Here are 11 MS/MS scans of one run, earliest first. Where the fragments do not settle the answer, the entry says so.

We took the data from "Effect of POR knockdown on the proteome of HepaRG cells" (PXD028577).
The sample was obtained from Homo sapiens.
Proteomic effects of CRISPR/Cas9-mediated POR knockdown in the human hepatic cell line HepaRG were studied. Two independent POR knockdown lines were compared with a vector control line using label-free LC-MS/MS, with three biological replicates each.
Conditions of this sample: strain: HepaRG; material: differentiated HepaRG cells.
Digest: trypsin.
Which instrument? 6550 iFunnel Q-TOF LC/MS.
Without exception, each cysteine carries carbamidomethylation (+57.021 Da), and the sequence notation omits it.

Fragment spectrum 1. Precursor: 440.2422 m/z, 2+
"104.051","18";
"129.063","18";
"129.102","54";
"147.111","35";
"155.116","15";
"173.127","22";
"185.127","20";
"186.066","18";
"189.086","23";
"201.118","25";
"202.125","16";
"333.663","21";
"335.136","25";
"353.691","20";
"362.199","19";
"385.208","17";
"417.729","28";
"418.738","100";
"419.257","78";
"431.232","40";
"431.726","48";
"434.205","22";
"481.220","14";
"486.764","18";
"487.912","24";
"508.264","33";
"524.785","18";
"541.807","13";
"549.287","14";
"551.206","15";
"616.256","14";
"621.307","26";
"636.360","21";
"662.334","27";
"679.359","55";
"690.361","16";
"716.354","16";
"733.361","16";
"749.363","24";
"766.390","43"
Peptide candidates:
1. LSK[+43.0058]MVMK (strong)
Peak annotations:
mz,ion
104.05,M immonium
129.10,y1-H2O
147.11,y1
173.13,a2
201.12,b2
431.23,prec-H2O 2+
431.73,prec-NH3 2+
508.26,y4
662.33,y5-NH3
679.36,y5
716.35,b6-NH3
733.36,b6
749.36,y6-NH3
766.39,y6

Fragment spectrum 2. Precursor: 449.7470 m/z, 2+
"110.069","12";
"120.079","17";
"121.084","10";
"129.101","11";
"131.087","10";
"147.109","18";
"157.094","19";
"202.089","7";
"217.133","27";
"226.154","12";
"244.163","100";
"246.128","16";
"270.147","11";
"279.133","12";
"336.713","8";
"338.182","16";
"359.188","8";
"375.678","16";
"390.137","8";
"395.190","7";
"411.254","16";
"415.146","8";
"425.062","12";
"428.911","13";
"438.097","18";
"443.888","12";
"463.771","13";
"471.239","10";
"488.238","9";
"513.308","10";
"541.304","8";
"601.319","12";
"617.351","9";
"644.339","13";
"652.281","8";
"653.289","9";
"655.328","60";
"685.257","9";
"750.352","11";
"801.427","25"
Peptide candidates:
1. PSLLEDPK (very strong)
Peak annotations:
mz,ion
129.10,y1-H2O
147.11,y1
157.09,a2
226.15,y2-H2O
244.16,y2
359.19,y3
411.25,b4
471.24,internal LLED
488.24,y4
601.32,y5
655.33,b6
801.43,y7

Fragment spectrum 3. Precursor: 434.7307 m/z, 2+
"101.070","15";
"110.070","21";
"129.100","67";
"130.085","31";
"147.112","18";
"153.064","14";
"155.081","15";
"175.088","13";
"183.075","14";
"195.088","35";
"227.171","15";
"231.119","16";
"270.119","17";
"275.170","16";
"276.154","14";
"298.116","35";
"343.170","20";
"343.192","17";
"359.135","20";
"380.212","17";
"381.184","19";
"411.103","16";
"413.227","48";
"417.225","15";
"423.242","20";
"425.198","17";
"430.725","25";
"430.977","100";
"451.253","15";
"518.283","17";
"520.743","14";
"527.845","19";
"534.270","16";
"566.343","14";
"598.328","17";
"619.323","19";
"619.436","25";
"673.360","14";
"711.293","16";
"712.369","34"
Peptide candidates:
1. [+43.0058]-LDHLAEK (weak)
2. NVHELEK (very weak)
Peak annotations, assuming the first:
mz,ion
110.07,H immonium
129.10,a1
130.09,y1-NH3
147.11,y1
276.15,y2
381.18,a3
712.37,y6

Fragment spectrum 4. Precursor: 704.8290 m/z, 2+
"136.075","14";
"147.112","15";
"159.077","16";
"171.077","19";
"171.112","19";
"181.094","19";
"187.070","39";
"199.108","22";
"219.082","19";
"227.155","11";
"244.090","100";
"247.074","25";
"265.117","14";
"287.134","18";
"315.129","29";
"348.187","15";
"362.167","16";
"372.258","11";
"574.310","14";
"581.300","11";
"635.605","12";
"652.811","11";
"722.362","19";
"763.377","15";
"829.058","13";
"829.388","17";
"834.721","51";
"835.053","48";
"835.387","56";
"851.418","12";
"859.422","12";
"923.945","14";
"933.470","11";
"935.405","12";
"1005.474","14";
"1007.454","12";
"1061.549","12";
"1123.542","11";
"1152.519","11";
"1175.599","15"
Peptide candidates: not identified

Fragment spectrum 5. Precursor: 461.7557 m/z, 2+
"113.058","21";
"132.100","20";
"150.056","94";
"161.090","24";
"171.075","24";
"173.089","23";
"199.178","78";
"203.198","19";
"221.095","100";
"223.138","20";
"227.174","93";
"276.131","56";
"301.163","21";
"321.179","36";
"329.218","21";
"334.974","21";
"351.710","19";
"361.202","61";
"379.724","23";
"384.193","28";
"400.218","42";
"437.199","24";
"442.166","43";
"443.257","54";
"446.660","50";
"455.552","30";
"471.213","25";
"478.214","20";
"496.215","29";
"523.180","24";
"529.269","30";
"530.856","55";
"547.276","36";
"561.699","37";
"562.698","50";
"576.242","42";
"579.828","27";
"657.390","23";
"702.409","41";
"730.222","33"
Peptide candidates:
1. LISLFQAM (strong)
Peak annotations:
mz,ion
150.06,y1
199.18,a2
221.10,y2
227.17,b2
496.22,y4
702.41,b6

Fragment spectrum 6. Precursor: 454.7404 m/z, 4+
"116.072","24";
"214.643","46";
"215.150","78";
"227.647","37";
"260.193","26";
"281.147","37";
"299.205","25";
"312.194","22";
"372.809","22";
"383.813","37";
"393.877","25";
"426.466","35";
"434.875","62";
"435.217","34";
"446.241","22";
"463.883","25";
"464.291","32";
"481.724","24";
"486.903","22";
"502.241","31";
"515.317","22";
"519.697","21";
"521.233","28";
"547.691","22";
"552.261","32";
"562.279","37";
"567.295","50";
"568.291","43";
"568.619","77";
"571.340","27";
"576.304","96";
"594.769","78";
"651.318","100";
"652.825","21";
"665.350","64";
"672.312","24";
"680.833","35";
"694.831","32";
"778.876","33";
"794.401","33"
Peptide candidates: unassigned

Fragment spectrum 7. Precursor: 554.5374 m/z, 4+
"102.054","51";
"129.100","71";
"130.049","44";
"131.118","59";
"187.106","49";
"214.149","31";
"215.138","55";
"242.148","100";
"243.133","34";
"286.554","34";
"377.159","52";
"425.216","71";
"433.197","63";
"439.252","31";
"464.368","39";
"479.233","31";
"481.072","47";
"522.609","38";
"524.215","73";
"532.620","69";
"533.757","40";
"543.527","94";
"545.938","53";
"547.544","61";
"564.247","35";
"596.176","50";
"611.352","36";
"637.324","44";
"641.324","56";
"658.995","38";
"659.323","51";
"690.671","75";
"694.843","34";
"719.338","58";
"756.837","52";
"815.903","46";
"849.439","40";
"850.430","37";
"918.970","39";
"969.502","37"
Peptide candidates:
1. LQLETEIEALKEELLFMK plus a calcium ion in place of two protons (+37.947 Da), site not determined (weak)
Peak annotations:
mz,ion
102.05,E immonium
242.15,b2
425.22,y3
611.35,y10 2+
694.84,y11 2+
815.90,y13 2+
969.50,b16 2+

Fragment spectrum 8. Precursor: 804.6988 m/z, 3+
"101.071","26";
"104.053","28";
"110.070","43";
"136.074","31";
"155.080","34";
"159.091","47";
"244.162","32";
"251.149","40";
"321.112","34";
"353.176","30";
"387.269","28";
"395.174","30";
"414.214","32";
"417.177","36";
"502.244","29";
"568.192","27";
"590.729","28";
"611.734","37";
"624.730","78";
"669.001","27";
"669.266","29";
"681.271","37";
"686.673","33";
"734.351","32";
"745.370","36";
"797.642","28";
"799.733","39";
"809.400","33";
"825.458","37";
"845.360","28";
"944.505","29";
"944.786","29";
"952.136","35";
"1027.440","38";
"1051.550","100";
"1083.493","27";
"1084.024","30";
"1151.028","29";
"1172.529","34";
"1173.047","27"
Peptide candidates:
1. VFIMDSCDELIPEYLNFIR and a calcium ion in place of two protons (+37.947 Da), position not fixed by the fragments (weak)
Peak annotations:
mz,ion
104.05,M immonium
136.07,Y immonium
825.46,y6
1051.55,y8
1083.49,y17 2+

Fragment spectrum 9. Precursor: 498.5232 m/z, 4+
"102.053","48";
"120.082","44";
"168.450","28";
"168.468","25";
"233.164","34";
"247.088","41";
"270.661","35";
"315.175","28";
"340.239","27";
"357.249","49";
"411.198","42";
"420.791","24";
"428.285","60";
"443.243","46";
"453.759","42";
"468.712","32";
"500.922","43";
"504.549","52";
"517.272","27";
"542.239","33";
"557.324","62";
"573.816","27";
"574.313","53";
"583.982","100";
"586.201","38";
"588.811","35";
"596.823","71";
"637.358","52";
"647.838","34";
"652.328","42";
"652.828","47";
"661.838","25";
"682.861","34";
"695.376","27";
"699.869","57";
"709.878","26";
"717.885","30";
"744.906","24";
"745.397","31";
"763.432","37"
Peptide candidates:
1. EIFLSQPILLELEAPLK plus a calcium ion in place of two protons (+37.947 Da), site not determined (weak)
Peak annotations:
mz,ion
102.05,a1
120.08,F immonium
357.25,y3
428.29,y4
557.32,y5
637.36,y11 2+
744.91,y13 2+

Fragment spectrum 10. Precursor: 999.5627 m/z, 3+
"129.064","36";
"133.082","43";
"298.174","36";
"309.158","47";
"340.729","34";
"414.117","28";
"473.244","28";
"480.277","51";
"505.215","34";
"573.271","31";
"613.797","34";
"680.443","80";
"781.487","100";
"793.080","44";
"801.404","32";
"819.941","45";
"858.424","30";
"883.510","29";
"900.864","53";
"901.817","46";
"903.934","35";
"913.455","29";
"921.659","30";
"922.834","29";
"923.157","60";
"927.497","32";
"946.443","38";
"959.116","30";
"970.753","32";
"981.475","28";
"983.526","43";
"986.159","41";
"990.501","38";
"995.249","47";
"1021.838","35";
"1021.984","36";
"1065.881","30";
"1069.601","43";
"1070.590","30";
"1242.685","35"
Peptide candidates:
1. [+43.0058]-VTLATLKMSVQPTVSLGGFEITPPVVLR (very weak)
2. VTLATLK[+43.0058]MSVQPTVSLGGFEITPPVVLR (very weak)
Peak annotations, assuming the first:
mz,ion
340.73,y6 2+
680.44,y6
781.49,y7
883.51,b8-H2O
1069.60,b10-H2O
1070.59,b10-NH3

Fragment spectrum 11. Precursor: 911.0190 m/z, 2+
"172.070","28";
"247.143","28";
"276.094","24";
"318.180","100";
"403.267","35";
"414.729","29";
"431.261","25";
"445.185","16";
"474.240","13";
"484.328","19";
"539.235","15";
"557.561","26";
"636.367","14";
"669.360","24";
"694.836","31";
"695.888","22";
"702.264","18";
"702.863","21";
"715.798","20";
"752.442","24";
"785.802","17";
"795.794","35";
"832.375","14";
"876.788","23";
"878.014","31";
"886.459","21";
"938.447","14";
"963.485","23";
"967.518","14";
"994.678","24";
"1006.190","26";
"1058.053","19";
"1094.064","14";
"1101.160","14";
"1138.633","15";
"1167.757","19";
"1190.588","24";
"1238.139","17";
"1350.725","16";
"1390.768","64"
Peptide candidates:
1. FVALPGVAVSMLNVYLK (strong)
Peak annotations:
mz,ion
247.14,b2
318.18,b3
403.27,a4
431.26,b4
636.37,y5
695.89,y13 2+
967.52,y8
1390.77,y13